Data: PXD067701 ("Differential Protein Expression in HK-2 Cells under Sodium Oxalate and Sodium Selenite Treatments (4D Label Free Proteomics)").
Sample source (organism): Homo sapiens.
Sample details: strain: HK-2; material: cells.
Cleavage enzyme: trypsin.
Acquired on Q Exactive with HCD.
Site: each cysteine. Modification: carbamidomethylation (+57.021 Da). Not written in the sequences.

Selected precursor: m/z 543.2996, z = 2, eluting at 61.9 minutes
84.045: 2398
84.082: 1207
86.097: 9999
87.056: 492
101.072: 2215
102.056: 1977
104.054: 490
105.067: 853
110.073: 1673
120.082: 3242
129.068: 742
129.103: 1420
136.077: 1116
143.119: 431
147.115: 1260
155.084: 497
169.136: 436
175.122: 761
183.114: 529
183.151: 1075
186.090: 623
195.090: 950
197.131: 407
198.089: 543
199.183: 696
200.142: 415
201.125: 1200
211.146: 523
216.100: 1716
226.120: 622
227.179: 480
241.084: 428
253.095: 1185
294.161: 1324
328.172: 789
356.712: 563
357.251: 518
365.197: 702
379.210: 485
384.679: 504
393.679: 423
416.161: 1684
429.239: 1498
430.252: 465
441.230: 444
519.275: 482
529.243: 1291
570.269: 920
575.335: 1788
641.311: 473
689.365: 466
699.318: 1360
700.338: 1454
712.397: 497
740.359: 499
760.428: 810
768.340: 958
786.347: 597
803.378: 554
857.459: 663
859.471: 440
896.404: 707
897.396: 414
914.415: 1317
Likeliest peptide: DLPGALLCAR
Match probability: 60%
Fragment matches:
- imm(L/I), 86.10
- y1, 175.12
- a2, 201.13
- internal PGA, 226.12
- y8^2, 429.24
- y4, 519.28
- y7, 760.43
- y8, 857.46